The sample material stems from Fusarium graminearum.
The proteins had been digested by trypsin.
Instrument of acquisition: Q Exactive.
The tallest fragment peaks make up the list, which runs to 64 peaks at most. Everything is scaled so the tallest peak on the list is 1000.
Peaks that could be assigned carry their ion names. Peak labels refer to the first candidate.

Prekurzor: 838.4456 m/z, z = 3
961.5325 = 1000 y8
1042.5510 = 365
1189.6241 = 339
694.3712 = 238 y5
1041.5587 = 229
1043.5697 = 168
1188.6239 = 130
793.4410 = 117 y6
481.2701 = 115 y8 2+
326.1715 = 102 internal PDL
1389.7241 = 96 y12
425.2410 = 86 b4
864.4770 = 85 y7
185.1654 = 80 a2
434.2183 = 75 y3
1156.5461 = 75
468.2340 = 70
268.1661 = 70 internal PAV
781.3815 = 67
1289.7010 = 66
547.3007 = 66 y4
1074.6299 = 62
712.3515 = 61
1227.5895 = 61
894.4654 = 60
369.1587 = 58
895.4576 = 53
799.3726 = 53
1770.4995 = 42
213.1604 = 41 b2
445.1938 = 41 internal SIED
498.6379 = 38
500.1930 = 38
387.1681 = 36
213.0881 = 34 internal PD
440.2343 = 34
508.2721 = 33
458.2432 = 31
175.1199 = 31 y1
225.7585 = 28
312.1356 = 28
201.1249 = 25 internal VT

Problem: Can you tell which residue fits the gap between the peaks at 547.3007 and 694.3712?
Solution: Observed difference: 147.0705. Matching residue: phenylalanine (F). Residue mass: 147.0684.

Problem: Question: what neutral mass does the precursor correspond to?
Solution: The neutral mass is 2512.315 Da, from (m/z − 1.00728) × 3.

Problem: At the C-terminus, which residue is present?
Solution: R (arginine).

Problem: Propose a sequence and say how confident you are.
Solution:
1. IVPDLVTDASIEDALPAVFLVC[Carbamidomethyl]R 99%

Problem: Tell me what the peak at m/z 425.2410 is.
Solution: It is b4 at m/z 425.2410: the first 4 residues (IVPD), charge 1+.

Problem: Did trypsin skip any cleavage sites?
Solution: Missed sites: 0.

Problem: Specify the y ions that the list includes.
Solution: y1, y3, y4, y5, y6, y7, y8 and y12.

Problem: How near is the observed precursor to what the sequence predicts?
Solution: -3.9 ppm, based on a calculated m/z of 838.4488.